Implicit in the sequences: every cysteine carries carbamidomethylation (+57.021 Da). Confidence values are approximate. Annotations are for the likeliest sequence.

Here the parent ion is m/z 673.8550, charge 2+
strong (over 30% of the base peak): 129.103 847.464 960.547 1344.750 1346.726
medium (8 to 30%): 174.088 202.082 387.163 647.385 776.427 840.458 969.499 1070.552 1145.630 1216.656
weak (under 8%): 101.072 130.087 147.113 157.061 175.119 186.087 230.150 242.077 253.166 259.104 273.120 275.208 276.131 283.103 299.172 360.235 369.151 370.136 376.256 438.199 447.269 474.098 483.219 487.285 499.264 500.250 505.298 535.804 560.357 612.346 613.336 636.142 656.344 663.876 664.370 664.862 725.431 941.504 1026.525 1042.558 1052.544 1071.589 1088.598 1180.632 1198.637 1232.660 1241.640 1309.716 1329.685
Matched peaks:
| m/z | ion |
|---|---|
| 175.119 | y1+ +R |
| 360.235 | y3+ +GK |
| 447.269 | y4+ +S |
| 560.357 | y5+ +L |
| 647.385 | y6+ +S |
| 776.427 | y7+ +E |
| 847.464 | y8+ +A |
| 960.547 | y9+ +L |
| 1088.598 | y10+ +Q |
| 1145.630 | y11+ +G |
| 1232.660 | y12+ +S |
| 202.082 | b2+ +NS |
| 259.104 | b3+ +G |
| 387.163 | b4+ +Q |
| 500.250 | b5+ +L |
| 1071.589 | y10-NH3+ |
| 535.804 | y10-H2O++ |
| 242.077 | b3-NH3+ |
| 369.151 | b4-H2O+ |
| 370.136 | b4-NH3+ |
| 483.219 | b5-NH3+ |
| 174.088 | a2+ |
| 273.120 | internal-SGQ |
| 299.172 | internal-GQL |
| 101.072 | Imm-Q |
Top hit: NSGQLAESLSGKR
Estimated confidence: near certain
Elemental formula: C54H95N19O21
Error: +0.3 ppm
Protein: Uncharacterized protein (Tb03.48K5.60, Q582S6)
Organism: Trypanosoma brucei

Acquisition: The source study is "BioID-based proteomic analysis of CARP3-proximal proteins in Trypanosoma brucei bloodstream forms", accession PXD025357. Sampled organism(s): Trypanosoma brucei. Sample details: material: cells; time: bloodstream form. Enzyme: trypsin. Mass spectrometer used: Q Exactive. The peak lists were processed by MaxQuant, which moves fragments of known charge to their 1+ m/z.